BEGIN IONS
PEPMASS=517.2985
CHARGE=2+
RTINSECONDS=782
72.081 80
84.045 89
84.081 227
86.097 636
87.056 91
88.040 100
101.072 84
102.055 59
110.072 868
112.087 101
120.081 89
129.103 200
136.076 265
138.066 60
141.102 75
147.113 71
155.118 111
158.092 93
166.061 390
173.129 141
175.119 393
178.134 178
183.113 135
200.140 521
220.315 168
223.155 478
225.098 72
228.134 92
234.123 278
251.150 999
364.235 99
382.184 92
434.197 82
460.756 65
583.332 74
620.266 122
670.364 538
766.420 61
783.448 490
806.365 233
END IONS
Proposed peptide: LHISALHSR
Confidence: confident
Competing matches: none close
PTMs: none; Elemental formula: C45H76N16O12; Theoretical neutral mass: 1032.5829 Da; Precursor error: -0.4 ppm; Backbone bonds with an ion: 5 of 8; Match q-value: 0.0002; Taxon: Saccharomyces cerevisiae
Ions assigned:
86.097  immonium L/I
110.072  immonium H
112.087  immonium R-NH3
158.092  y1-NH3
175.119  y1
223.155  a2
225.098  internal-HS
251.150  b2
364.235  b3
382.184  y3-NH3
460.756  y8++
583.332  y5
670.364  y6
766.420  y7-NH3
783.448  y7

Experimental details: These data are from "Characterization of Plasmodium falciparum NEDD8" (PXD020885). organism=Saccharomyces cerevisiae. The sample: strain: BY4741; material: anti-HA immunoprecipitate of cell lysate; genotype: rub1 deletion expressing HA-tagged P. falciparum NEDD8; treatment: anti-HA immunoprecipitation; medium: YPD; extract: in-gel tryptic digest. The enzyme used for digestion was trypsin. Mass spectrometer Q Exactive HF, fragmentation HCD.